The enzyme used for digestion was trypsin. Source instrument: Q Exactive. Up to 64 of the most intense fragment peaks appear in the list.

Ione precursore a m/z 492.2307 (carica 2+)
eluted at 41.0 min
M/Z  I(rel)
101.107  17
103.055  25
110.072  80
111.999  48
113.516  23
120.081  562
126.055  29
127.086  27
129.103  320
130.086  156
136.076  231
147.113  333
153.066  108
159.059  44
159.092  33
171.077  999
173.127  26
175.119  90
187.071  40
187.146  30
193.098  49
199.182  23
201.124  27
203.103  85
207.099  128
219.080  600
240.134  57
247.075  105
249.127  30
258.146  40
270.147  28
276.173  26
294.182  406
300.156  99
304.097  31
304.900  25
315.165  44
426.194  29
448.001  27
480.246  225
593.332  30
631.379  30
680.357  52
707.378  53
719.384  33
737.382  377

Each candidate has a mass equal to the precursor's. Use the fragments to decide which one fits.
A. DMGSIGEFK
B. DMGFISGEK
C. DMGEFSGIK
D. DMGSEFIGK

Candidate A: DMGSIGEFK. Matched b and y ions per candidate: 8 for A, 5 for B, 5 for C and 6 for D.

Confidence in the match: confident
Fragment annotation: {"y1": 147.113, "y2": 294.182, "y4": 480.246, "y5": 593.332, "y6": 680.357, "y7": 737.382, "b2": 247.075, "b3": 304.097, "y1-H2O": 129.103, "y1-NH3": 130.086, "y2-H2O": 276.173, "a2": 219.080, "int(SI-CO)": 173.127, "int(GE)": 187.071, "int(SI)": 201.124, "int(GSI-H2O)": 240.134, "int(GSI)": 258.146, "int(IGE)": 300.156, "int(GSIG)": 315.165, "imm K": 101.107, "imm F": 120.081}